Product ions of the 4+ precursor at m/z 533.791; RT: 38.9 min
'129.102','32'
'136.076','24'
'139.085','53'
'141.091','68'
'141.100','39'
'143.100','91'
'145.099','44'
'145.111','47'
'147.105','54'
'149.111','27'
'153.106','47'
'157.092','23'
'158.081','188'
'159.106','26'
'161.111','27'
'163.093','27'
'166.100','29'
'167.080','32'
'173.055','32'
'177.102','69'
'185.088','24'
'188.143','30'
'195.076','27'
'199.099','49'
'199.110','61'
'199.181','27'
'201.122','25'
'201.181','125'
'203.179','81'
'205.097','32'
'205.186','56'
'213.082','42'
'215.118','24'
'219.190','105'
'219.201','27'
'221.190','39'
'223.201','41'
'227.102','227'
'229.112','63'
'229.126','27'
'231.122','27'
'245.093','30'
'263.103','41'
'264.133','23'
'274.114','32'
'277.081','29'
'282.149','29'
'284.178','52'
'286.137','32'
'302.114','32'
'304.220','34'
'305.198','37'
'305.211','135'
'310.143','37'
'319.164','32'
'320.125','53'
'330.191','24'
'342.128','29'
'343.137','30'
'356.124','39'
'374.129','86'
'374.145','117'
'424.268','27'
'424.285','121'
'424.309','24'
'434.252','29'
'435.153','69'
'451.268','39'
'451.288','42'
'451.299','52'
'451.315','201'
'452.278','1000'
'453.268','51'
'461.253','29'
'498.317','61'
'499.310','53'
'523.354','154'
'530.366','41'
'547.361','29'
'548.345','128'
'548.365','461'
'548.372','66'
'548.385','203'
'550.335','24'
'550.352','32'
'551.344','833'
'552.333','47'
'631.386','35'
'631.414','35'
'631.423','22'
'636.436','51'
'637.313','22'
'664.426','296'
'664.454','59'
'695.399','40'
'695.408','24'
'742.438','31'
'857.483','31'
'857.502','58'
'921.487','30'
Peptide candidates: {"[iTRAQ8plex]-FVIIDGFDPEM[Oxidation]PK[iTRAQ8plex]": "99%"}
Mods: an iTRAQ 8-plex tag on the N-terminus, oxidation on M11 and an iTRAQ 8-plex tag on K13
Elemental formula: C85[13C]14H154N20[15N]2O27S
Monoisotopic mass: 2131.1485 Da
Matched intensity: 40%
Bonds covered: 7 of 12
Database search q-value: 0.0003
Protein: ABC transporter substrate-binding protein (TEU_08830, A0A097QVC5)
Position in protein: 350-362
Species: Thermococcus eurythermalis
Ion assignments:
- 452.278: b(1)
- 551.344: b(2)
- 664.426: b(3)
- 451.315: y(1)
- 523.354: a(2)
- 305.211: cleaved tag
- 424.285: a(1)
- 548.372: y(2)
- 857.502: y(5)-CH4SO
- 636.436: a(3)
- 286.137: internal IDG
- 921.487: y(5)
- 342.128: internal DPE
- 461.253: y(5)²⁺
- 695.408: y(3)

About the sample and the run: The sample is from Thermococcus eurythermalis. Quantitative proteomics of the hyperthermophilic, piezophilic archaeon Thermococcus eurythermalis A501 under extreme stresses, here high hydrostatic pressure. Cells grown at 40 MPa (at 85°C and 95°C) were compared with the optimal condition (85°C, pH 7, 2.3% NaCl, 10 MPa), using quadruplicate cultures and 8-plex iTRAQ labelling. Conditions of this sample: strain: A501; material: cells; medium: Thermococcales rich medium; genome: CP008887-CP008888. The digest was prepared with trypsin. Which instrument? TripleTOF 5600.